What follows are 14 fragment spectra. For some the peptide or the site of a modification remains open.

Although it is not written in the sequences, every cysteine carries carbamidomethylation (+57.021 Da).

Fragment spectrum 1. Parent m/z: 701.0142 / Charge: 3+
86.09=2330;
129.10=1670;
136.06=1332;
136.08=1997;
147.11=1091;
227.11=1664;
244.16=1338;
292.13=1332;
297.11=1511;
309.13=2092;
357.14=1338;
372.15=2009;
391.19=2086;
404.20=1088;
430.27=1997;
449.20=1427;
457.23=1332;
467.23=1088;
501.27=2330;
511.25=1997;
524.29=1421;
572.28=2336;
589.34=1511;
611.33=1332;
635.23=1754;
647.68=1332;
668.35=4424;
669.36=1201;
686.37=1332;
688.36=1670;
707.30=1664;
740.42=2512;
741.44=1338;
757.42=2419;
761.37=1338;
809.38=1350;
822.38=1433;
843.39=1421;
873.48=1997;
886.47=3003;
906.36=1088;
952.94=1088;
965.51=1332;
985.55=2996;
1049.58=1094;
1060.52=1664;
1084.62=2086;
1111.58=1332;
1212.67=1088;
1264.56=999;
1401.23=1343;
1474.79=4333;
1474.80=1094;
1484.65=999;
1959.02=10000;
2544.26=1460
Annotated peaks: 86.09 imm(L/I), 244.16 y(2), 501.27 y(5), 668.35 parent-H3PO4^3+, 669.36 y(7)-NH3, 686.37 y(7), 688.36 y(13)^2+, 757.42 y(8), 873.48 y(17)^2+, 886.47 y(9), 985.55 y(10), 1212.67 y(12), 1474.79 y(14)
Shortlist:
1. TSS[Phospho]TGLVYQVVEAGKGEAPK, doubtful, 35%
2. T[Phospho]SSTGLVYQVVEAGKGEAPK, doubtful, 30%
3. TS[Phospho]STGLVYQVVEAGKGEAPK, doubtful, 30%
Localization is not certain.
From protein: FKBP-type peptidyl-prolyl cis-trans isomerase FkpA (fkpA, P65765)
Protein's organism: Escherichia coli

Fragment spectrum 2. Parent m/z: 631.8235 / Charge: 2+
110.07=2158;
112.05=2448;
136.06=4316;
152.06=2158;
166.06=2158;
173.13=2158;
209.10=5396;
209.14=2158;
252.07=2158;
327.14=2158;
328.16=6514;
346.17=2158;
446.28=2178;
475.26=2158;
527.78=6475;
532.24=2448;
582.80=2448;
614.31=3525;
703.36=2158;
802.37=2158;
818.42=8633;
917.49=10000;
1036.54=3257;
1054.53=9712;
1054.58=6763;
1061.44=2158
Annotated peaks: 110.07 imm(H), 209.10 b(2), 328.16 b(3)-H2O, 346.17 b(3), 527.78 y(9)^2+, 818.42 y(7), 917.49 y(8), 1036.54 y(9)-H2O, 1054.53 y(9)
Shortlist:
1. AHHVGEWASLR, fairly confident, 90%
Share of listed intensity explained: 54%
Bonds covered: 3 of 10
From protein: Uncharacterized protein YccJ (yccJ, P0AB16)
Protein's organism: Escherichia coli

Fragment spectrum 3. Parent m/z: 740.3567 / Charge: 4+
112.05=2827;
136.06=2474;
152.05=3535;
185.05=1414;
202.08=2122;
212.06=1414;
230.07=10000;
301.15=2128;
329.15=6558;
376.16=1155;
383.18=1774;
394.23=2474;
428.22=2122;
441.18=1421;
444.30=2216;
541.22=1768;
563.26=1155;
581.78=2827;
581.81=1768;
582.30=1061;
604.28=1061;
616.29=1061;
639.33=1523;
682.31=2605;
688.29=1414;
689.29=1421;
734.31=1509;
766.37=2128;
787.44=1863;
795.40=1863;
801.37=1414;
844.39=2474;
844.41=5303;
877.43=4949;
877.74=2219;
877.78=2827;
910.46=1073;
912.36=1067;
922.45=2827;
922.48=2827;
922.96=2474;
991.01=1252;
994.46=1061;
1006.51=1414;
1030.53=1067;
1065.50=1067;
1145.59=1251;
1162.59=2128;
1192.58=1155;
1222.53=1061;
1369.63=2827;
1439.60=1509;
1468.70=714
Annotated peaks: 202.08 a(2), 212.06 b(2)-H2O, 301.15 a(3), 329.15 b(3), 394.23 y(6)^2+, 428.22 b(4), 444.30 y(3), 581.78 y(9)^2+, 766.37 y(19)^3+, 787.44 y(6), 844.39 y(21)^3+, 877.43 y(22)^3+, 910.46 y(23)^3+, 922.45 y(15)^2+, 991.01 y(16)^2+, 1162.59 y(9), 1192.58 y(20)^2+
Shortlist:
1. DNVVFSCGVHPLNQNDPYDVEDLRR, fairly confident, 90%
Share of listed intensity explained: 36%
Bonds covered: 10 of 24
From protein: Uncharacterized metal-dependent hydrolase YcfH (ycfH, P0AFQ9)
Protein's organism: Escherichia coli

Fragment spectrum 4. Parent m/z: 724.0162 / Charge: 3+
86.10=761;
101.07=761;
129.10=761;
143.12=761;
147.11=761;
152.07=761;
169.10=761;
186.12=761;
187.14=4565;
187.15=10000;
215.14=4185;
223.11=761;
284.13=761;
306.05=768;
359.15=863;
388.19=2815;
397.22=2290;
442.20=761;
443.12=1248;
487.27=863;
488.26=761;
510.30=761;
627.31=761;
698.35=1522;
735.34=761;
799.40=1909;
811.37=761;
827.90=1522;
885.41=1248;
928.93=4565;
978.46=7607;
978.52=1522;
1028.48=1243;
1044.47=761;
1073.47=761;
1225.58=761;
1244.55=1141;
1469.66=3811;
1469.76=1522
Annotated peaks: 86.10 imm(L/I), 129.10 y(1)-H2O, 186.12 internal GK, 187.15 a(2), 215.14 b(2), 388.19 internal SDGK, 397.22 y(3), 442.20 internal PQTD, 510.30 y(4), 698.35 y(6), 735.34 y(13)^2+, 799.40 y(7), 827.90 y(15)^2+, 885.41 y(16)^2+, 928.93 y(17)^2+, 978.46 y(18)^2+, 1028.48 y(9), 1244.55 y(11), 1469.66 y(13)
Shortlist:
1. TIVSDGKPQTDNDTGMISYK, confident, 99%
Share of listed intensity explained: 70%
Bonds covered: 11 of 19
From protein: Uncharacterized lipoprotein YgdI (ygdI, P65292)
Protein's organism: Escherichia coli

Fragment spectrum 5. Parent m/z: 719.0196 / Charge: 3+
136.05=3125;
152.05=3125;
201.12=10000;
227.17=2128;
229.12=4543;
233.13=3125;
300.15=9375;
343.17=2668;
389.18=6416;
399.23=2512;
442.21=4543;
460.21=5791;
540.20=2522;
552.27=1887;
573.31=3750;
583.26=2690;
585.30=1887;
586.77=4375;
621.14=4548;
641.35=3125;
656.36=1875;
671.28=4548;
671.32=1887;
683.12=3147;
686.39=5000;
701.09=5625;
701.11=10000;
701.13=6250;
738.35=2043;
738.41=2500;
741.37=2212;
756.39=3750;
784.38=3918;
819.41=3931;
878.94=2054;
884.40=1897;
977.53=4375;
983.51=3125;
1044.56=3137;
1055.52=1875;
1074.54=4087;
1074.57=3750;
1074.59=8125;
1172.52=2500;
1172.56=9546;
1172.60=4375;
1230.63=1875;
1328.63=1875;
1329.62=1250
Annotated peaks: 201.12 a(2), 229.12 b(2), 300.15 b(3), 460.21 y(4)-H3PO4, 586.77 y(9)^2+, 641.35 b(6), 671.28 y(5), 686.39 y(6)-H3PO4, 738.35 b(7)-H2O, 756.39 b(7), 983.51 b(10), 1074.57 y(9)-H3PO4, 1172.52 y(9), 1230.63 y(11)-H3PO4, 1328.63 y(11)
Shortlist:
1. DIAVLEDAGVPYQLLES[Phospho]SR, tentative, 55%
2. DIAVLEDAGVPYQLLESS[Phospho]R, tentative, 40%
Localization is not certain.
From protein: D-amino acid dehydrogenase (dadA, P0A6J7)
Protein's organism: Escherichia coli

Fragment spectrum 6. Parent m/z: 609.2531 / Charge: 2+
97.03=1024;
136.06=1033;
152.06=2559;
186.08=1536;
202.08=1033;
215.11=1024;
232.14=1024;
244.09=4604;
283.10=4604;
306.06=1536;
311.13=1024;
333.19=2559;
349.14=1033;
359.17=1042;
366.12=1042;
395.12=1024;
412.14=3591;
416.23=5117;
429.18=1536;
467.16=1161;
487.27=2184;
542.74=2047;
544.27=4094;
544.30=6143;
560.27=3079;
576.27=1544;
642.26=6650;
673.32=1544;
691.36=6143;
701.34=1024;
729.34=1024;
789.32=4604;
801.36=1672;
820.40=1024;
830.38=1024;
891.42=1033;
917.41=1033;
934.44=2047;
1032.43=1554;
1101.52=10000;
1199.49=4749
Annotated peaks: 232.14 y(2), 244.09 internal NE, 283.10 b(3)-NH3, 333.19 y(3), 412.14 b(4)-NH3, 416.23 y(4)-H3PO4, 560.27 parent-H3PO4^2+, 642.26 y(6), 691.36 y(7)-H3PO4, 789.32 y(7), 820.40 y(8)-H3PO4, 934.44 y(9)-H3PO4, 1032.43 y(9)
Shortlist:
1. QGNEFGAT[Phospho]TGR, fairly confident, 95%
Share of listed intensity explained: 45%
Bonds covered: 5 of 10
From protein: Adenylosuccinate synthetase (purA, P0A7D6)
Protein's organism: Escherichia coli

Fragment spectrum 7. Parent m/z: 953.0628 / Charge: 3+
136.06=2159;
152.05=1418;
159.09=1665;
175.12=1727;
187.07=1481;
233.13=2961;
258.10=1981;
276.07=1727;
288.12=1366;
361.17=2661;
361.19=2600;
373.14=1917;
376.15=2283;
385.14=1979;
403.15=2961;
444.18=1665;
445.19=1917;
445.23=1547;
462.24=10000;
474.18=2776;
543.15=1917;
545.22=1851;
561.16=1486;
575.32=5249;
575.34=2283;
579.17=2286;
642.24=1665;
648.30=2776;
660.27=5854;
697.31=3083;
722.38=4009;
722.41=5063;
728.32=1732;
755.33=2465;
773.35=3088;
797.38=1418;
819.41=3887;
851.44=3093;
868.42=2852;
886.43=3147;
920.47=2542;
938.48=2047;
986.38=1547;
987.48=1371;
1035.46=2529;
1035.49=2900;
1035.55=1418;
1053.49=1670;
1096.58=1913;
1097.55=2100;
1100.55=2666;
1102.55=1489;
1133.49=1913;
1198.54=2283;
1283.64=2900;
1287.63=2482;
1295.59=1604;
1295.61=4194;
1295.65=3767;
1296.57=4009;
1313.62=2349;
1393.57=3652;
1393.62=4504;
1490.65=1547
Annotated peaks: 175.12 y(1), 288.12 b(3), 361.19 y(3), 373.14 internal DADA, 385.14 b(4)-H2O, 403.15 b(4), 462.24 y(4), 474.18 b(5), 543.15 internal PYDS[Phospho], 545.22 b(6), 575.32 y(5), 642.24 b(7)-H2O, 648.30 y(11)-H3PO4^2+, 660.27 b(7), 697.31 y(11)^2+, 722.38 y(6), 755.33 b(8)-H2O, 773.35 b(8), 851.44 y(7), 868.42 b(9)-H2O, 886.43 b(9), 920.47 y(8)-H3PO4, 986.38 y(16)^2+, 987.48 b(10), 1035.46 y(9)-H3PO4, 1198.54 y(10)-H3PO4, 1295.59 y(11)-H3PO4, 1393.57 y(11)
Shortlist:
1. TDADAADLITSDCDPYDS[Phospho]EFITGER, fairly confident, 95%
Share of listed intensity explained: 49%
Bonds covered: 15 of 24
From protein: Isocitrate lyase (aceA, P0A9G6)
Protein's organism: Escherichia coli

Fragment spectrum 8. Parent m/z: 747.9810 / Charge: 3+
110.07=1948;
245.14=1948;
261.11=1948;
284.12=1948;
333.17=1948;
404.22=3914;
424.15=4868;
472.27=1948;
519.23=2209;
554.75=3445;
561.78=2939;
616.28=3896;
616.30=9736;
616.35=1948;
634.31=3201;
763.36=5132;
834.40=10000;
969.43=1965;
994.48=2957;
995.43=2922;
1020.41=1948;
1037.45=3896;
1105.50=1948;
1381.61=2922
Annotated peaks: 110.07 imm(H), 261.11 b(5)^2+, 284.12 internal PDA, 333.17 y(3), 404.22 y(4), 424.15 b(4), 519.23 b(10)-H3PO4^2+, 616.28 b(6)-H2O, 616.30 y(6), 763.36 y(7), 834.40 y(8), 1037.45 b(10)-H3PO4, 1381.61 b(13)-H3PO4
Shortlist:
1. HGDNPLNGYS[Phospho]ICAFPDAADK, fairly confident, 90%
Share of listed intensity explained: 67%
Bonds covered: 7 of 19
From protein: Protein/nucleic acid deglycase HchA (hchA, Q8XB78)
Protein's organism: Escherichia coli

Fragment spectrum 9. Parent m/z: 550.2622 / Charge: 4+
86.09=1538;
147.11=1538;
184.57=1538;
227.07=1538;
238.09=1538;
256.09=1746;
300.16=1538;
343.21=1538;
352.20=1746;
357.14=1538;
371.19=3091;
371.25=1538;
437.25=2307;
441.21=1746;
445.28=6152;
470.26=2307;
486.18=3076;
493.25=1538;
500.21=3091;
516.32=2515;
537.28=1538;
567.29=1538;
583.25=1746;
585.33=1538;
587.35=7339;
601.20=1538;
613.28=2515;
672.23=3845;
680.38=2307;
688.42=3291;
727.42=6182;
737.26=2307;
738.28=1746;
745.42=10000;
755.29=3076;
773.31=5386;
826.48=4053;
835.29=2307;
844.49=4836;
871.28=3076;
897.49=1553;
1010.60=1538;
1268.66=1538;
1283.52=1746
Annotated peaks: 86.09 imm(L/I), 147.11 y(1), 256.09 b(3)-H3PO4, 300.16 internal IAD, 357.14 b(4)-H3PO4, 445.28 y(4), 486.18 b(5)-H3PO4, 516.32 y(5), 587.35 y(6), 601.20 b(6)-H3PO4, 672.23 b(7)-H3PO4, 727.42 y(8)-H2O, 745.42 y(8), 773.31 b(8)-H3PO4, 826.48 y(9)-H2O, 844.49 y(9), 871.28 b(8), 1010.60 y(11)-H2O, 1283.52 b(12)
Shortlist:
1. S[Phospho]GETEDATIADLAVGTAAGQIK, leaning, 75%
2. SGET[Phospho]EDATIADLAVGTAAGQIK, doubtful, 20%
Localization is not certain.
From protein: Enolase (eno, P0A6Q1)
Protein's organism: Escherichia coli

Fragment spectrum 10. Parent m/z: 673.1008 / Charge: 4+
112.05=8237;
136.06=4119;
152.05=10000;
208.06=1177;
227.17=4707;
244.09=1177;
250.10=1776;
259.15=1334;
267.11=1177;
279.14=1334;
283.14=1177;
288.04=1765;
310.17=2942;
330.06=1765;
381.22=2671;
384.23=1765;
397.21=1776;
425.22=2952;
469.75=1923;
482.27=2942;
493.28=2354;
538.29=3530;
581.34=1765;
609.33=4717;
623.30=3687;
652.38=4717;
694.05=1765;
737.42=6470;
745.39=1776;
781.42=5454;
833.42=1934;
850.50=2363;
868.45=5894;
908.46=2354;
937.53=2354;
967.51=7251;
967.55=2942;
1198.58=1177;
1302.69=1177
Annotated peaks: 283.14 b(3), 310.17 y(2), 381.22 y(3), 384.23 internal QAAL, 425.22 b(5), 482.27 y(4), 538.29 b(6), 581.34 y(5), 609.33 b(7), 652.38 y(6), 781.42 y(7), 850.50 b(9), 868.45 y(8), 937.53 b(10), 967.51 y(9)
Shortlist:
1. GPQAALAQISGLDANSEVVSEAVTAYK, fairly confident, 90%
Share of listed intensity explained: 44%
Bonds covered: 14 of 26
From protein: Mannitol-1-phosphate 5-dehydrogenase (mtlD, P09424)
Protein's organism: Escherichia coli

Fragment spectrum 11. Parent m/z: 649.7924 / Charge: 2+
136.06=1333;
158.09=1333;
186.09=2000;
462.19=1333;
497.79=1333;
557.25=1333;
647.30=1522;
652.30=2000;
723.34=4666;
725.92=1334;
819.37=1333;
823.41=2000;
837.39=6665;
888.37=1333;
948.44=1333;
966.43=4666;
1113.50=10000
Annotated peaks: 158.09 a(2), 186.09 b(2), 462.19 b(4), 557.25 y(9)^2+, 652.30 y(5), 723.34 y(6), 819.37 y(7)-H2O, 837.39 y(7), 966.43 y(8), 1113.50 y(9)
Shortlist:
1. GQFENAFNSER, confident, 99%
Share of listed intensity explained: 78%
Bonds covered: 5 of 10
From protein: Periplasmic chaperone PpiD (ppiD, P0ADY1)
Protein's organism: Escherichia coli

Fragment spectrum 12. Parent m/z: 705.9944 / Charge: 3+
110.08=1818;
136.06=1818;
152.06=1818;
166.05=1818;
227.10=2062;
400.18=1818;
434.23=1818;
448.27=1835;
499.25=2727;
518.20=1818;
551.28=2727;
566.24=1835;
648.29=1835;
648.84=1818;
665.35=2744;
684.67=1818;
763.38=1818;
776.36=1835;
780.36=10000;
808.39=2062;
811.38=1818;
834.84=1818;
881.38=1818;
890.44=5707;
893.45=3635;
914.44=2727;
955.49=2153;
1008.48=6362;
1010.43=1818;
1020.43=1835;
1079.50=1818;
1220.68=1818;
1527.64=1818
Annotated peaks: 448.27 b(3), 551.28 y(5), 648.29 y(6)-NH3, 684.67 parent-CH4SO^3+, 780.36 y(7), 834.84 y(15)^2+, 890.44 b(7), 1008.48 y(9), 1020.43 b(8)-NH3, 1079.50 y(10)
Shortlist:
1. KYRPETDM[Oxidation]ADLDNFDAAK, fairly confident, 90%
Share of listed intensity explained: 43%
Bonds covered: 6 of 17
From protein: Lysine--tRNA ligase, heat inducible (lysU, P0A8N6)
Protein's organism: Escherichia coli

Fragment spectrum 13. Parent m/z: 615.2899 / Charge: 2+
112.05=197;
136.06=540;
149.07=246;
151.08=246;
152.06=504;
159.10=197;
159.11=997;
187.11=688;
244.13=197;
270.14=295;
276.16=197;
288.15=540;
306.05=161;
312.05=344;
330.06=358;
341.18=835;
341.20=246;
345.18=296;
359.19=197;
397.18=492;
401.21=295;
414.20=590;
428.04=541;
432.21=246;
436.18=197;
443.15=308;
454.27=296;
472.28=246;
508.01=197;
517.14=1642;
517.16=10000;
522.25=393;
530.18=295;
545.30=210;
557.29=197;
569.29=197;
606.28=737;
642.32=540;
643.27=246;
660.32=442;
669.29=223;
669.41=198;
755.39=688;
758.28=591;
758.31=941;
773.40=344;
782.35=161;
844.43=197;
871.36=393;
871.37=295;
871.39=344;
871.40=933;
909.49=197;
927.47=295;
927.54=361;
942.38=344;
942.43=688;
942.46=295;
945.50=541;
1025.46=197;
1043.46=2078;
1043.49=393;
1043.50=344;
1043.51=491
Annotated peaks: 159.11 a(2), 187.11 b(2), 270.14 b(3)-H2O, 276.16 y(2), 288.15 b(3), 341.18 b(4)-H2O, 345.18 y(3)-H3PO4, 359.19 b(4), 401.21 internal TAID, 432.21 y(4)-H3PO4, 443.15 y(3), 454.27 b(5)-H2O, 472.28 b(5), 522.25 y(9)^2+, 530.18 y(4), 545.30 y(5)-H3PO4, 569.29 b(6)-H2O, 606.28 parent-H2O^2+, 643.27 y(5), 660.32 y(6)-H3PO4, 758.31 y(6), 773.40 y(7)-H3PO4, 844.43 y(8)-H3PO4, 871.39 y(7), 942.43 y(8), 945.50 y(9)-H3PO4, 1025.46 y(9)-H2O, 1043.46 y(9)
Shortlist:
1. SVTAIDISS[Phospho]EK, fairly confident, 95%
Share of listed intensity explained: 36%
Bonds covered: 8 of 10
From protein: Galactitol 1-phosphate 5-dehydrogenase (gatD, P0A9S4)
Protein's organism: Escherichia coli

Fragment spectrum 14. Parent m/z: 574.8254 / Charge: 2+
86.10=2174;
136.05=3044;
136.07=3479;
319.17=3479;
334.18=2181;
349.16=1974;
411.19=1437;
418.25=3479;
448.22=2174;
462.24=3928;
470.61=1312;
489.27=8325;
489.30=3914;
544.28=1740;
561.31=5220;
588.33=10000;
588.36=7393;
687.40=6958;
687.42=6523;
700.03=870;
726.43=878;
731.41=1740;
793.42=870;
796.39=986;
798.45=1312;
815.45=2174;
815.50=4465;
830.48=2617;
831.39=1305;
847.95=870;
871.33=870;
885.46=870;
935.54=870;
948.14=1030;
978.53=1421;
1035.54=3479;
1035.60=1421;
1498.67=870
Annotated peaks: 86.10 imm(L/I), 319.17 y(3), 334.18 b(3), 418.25 y(4), 448.22 internal GYQV, 462.24 b(4), 489.27 y(5), 544.28 b(5)-NH3, 561.31 b(5), 687.42 y(7), 731.41 b(7), 798.45 y(8)-NH3, 830.48 b(8), 978.53 y(9), 1035.54 y(10)
Shortlist:
1. LGYQVVAVSGR, confident, 99%
Share of listed intensity explained: 46%
Bonds covered: 8 of 10
From protein: Probable acrylyl-CoA reductase AcuI (acuI, P26646)
Protein's organism: Escherichia coli

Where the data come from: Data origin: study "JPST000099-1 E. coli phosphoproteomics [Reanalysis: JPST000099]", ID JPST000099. Sample source (organism): Escherichia coli. The protease here was trypsin. Instrument for these spectra: TripleTOF 5600.